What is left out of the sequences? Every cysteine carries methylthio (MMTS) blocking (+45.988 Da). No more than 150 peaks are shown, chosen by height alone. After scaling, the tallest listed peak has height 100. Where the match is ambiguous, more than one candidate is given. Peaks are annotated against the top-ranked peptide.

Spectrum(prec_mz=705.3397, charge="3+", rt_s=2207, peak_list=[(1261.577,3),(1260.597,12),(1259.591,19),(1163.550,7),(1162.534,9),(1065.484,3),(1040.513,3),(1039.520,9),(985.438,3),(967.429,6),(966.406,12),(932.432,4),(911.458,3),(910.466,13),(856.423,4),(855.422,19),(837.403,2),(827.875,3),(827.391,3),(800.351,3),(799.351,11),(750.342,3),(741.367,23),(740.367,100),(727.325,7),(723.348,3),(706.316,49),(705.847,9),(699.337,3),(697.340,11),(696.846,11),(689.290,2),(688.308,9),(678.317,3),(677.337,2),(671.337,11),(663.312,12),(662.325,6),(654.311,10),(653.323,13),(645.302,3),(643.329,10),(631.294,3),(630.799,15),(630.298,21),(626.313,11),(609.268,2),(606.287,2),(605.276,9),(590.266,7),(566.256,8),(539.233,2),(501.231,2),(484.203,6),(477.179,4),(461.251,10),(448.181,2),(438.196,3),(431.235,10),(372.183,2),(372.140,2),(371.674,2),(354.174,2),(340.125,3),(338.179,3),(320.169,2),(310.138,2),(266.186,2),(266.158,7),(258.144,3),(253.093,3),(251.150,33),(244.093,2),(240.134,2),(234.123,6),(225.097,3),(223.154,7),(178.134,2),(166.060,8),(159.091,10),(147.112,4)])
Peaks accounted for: 147.112 -> y1 | 159.091 -> imm W | 223.154 -> a2 | 251.150 -> b2 | 258.144 -> y2-NH3 | 320.169 -> b3-H2O | 338.179 -> b3 | 340.125 -> internal-SHD | 461.251 -> y3 | 590.266 -> b5 | 630.298 -> y11^2+ | 630.799 -> y11^2+ M+1 | 631.294 -> y11^2+ M+2 | 645.302 -> y5-H2O | 663.312 -> y5 | 699.337 -> p-H2O^3+ | 727.325 -> b6 | 750.342 -> y6 | 827.391 -> b15^2+ | 837.403 -> b7-H2O | 855.422 -> b7 | 856.423 -> b7 M+1 | 932.432 -> y16^2+ | 966.406 -> y8 | 1065.484 -> y9 | 1162.534 -> y10 | 1259.591 -> y11 | 1260.597 -> y11 M+1
Interpretation: LHSHDHKPPVSESSDWQK (99%)
Molecular formula: C92H136N28O30
Precursor error: -0.2 ppm
Matched intensity: 35%
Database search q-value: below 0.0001
From protein: Dolichyl-phosphate-mannose--protein mannosyltransferase 1 (PMT1, P33775)
Taxon: Saccharomyces cerevisiae
Order taken from the database: L1-H2, H4-D5, S11-E12, S14-D15, W16-Q17

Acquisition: The sample was obtained from Saccharomyces cerevisiae. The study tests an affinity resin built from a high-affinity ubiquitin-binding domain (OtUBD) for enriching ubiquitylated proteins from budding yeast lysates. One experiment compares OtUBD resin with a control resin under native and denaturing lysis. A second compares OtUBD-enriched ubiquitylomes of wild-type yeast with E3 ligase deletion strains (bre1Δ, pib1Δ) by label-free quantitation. Sample details: material: whole cell lysate, affinity pulldown eluate; medium: YPD; time: mid-exponential phase. The enzyme used for digestion was trypsin. Spectrometer: Q Exactive.